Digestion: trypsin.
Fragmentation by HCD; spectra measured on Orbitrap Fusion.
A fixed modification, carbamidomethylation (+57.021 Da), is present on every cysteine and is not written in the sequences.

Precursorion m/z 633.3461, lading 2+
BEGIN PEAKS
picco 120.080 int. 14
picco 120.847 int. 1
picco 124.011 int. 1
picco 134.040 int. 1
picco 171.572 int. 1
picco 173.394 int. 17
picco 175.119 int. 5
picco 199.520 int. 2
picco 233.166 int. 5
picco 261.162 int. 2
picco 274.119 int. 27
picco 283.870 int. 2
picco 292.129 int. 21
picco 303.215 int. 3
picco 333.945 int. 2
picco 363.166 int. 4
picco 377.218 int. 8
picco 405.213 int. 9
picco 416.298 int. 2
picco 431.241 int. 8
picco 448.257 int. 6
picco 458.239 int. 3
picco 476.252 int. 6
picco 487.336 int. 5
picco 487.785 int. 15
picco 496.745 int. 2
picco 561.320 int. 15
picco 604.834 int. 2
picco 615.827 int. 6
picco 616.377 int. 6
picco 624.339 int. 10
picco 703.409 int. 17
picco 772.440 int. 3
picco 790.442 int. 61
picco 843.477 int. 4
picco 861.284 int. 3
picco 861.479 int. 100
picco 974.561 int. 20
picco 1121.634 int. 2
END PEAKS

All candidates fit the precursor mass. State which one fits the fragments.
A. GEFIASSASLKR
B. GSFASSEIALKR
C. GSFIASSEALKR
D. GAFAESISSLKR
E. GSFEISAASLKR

Candidate C: GSFIASSEALKR. How many b and y ions match? 4 for A, 11 for B, 17 for C, 4 for D and 9 for E.

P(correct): 99%
Peak labels: 120.080 [F immonium], 175.119 [y1], 233.166 [internal-FI-CO], 261.162 [internal-FI], 274.119 [b3-H2O], 292.129 [b3], 303.215 [y2], 377.218 [a4], 405.213 [b4], 416.298 [y3], 431.241 [y8++], 448.257 [a5], 458.239 [b5-H2O], 476.252 [b5], 487.336 [y4], 487.785 [y9++], 561.320 [y10++], 604.834 [y11++], 616.377 [y5], 624.339 [parent-H2O++], 703.409 [y6], 790.442 [y7], 861.479 [y8], 974.561 [y9], 1121.634 [y10]